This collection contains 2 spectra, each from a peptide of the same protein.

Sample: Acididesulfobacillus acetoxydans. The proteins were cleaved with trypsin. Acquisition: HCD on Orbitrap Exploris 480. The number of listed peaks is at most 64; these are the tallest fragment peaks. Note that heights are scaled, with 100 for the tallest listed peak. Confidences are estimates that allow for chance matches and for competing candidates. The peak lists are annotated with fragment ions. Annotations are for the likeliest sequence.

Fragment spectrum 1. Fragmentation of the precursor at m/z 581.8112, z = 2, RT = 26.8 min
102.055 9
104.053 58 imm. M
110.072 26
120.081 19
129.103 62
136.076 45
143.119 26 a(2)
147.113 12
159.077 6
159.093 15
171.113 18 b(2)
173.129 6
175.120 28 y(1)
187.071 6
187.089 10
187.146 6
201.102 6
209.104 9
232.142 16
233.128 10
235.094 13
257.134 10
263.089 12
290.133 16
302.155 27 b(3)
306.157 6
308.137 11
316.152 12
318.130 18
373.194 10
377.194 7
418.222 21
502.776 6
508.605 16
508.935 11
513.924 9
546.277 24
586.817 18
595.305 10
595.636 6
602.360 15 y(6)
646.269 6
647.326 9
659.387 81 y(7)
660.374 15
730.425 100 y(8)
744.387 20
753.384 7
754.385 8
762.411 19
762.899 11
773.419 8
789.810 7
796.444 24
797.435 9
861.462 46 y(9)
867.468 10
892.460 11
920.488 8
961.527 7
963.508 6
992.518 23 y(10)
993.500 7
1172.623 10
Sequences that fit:
#1 GIMMAGGGSLLR: high, 99%

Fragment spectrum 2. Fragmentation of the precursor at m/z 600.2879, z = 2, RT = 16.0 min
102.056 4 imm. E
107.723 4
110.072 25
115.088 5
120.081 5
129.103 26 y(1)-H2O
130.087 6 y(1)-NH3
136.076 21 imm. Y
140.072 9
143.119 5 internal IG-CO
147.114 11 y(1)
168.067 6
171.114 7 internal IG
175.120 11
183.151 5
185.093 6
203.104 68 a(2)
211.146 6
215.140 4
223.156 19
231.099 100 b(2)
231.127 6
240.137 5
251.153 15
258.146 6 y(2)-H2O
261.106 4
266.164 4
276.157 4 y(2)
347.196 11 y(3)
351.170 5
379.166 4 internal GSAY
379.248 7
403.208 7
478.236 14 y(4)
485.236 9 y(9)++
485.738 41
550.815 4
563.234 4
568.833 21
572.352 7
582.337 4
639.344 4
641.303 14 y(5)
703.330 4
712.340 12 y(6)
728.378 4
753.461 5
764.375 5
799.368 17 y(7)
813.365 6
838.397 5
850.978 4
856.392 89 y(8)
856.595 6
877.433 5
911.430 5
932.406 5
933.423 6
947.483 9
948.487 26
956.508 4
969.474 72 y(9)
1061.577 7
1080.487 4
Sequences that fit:
#1 TEIGSAYMAEK: high, 99%

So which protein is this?
Cell shape-determining protein MreB (mreB, A0A8S0W1K4).

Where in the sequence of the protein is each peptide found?
TEIGSAYMAEK (210-220), GIMMAGGGSLLR (280-291).

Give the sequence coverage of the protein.
A total of 23 of 338 residues (7%).